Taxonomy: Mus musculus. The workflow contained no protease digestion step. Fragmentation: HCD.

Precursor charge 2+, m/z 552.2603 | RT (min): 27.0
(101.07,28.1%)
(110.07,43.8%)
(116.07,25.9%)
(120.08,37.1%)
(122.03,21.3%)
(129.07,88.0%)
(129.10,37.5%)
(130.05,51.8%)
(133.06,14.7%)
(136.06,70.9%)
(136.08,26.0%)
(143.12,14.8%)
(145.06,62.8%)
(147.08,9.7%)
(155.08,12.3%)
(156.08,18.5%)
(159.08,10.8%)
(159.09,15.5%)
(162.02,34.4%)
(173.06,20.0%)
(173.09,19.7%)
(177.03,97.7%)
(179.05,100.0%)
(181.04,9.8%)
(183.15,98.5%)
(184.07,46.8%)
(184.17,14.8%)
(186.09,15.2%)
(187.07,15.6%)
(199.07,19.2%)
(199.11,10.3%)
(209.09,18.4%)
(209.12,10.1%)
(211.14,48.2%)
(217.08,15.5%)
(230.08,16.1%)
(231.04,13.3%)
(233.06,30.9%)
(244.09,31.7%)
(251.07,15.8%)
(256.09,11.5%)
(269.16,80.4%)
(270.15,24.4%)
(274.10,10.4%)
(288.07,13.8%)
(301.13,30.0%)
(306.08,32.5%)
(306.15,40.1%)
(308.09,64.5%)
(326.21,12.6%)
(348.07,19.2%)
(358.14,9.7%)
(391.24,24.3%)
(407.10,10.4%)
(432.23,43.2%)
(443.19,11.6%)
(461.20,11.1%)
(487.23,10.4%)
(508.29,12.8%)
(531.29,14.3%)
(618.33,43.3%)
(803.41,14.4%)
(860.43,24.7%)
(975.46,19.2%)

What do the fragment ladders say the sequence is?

Precursor (2+) at m/z 552.2603: neutral mass 1102.506 Da.

From a start of water plus a proton (19.018), the y ions read from the C-terminal end:
y2 269.16: +250.14 = a gap consistent with H + L/I
y3 432.23: +163.07 = Y
y4 531.29: +99.06 = V
y5 618.33: +87.04 = S
y7 803.41: +185.08 = a gap consistent with A + N, or G + Q
y8 860.43: +57.02 = G
y9 975.46: +115.03 = D
Last y ion to MH+: 128.05 = a gap consistent with Q, or A + G

With a proton (1.007) as the starting point, the b ladder from the N-terminus reads:
b 129.07: +128.06 = a gap consistent with Q, or A + G
b 244.09: +115.02 = D
b 358.14: +114.05 = perhaps N, or G + G

Across the two ladders, b 358.14 to the complement of y 803.41: 57.03 = G
Across the two ladders, b 358.14 to the complement of y 618.33: 128.05 = Q

Combined: [128.06]DGGQSVY[250.14]. These steps give only the mass of each gap.

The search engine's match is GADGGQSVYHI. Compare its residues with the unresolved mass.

Gap 128.06 -> GA (128.059)
Gap 250.14 -> HI (250.143)
Peptide mass: 1102.504 Da (calculated).

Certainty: secure
Annotated peaks: 129.07 b2 | 269.16 y2 | 110.07 H immonium | 618.33 y5 | 432.23 y3 | 244.09 b3 | 101.07 a2 | 136.08 Y immonium | 860.43 y8 | 975.46 y9 | 230.08 int DGG | 803.41 y7 | 531.29 y4 | 487.23 int SVYH | 358.14 b5